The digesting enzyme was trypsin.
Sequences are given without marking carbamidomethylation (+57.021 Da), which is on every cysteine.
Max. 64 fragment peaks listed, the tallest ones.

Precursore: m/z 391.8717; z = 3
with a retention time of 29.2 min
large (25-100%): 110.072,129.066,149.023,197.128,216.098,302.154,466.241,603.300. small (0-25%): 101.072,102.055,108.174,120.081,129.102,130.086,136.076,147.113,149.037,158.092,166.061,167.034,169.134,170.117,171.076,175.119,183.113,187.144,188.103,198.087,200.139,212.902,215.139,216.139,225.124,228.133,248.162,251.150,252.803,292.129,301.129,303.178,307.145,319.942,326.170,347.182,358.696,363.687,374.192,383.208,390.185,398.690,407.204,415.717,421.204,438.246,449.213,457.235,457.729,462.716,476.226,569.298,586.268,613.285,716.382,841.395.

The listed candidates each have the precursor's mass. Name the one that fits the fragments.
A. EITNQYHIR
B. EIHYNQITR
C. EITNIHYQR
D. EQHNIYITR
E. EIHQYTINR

C

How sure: 99%
Assignments:
175.12	y1
303.18	y2
466.24	y3
603.30	y4
302.15	y4++
716.38	y5
358.70	y5++
415.72	y6++
158.09	y1-NH3
449.21	y3-NH3
586.27	y4-NH3
407.20	y6-NH3++
457.24	y7-H2O++
457.73	y7-NH3++
225.12	b2-H2O
326.17	b3-H2O
102.06	a1
215.14	a2
188.10	internal TN-CO
198.09	internal TN-H2O
200.14	internal NI-CO
216.10	internal TN
228.13	internal NI
251.15	internal IH
292.13	internal YQ
301.13	internal HY
101.07	Imm-Q
110.07	Imm-H
136.08	Imm-Y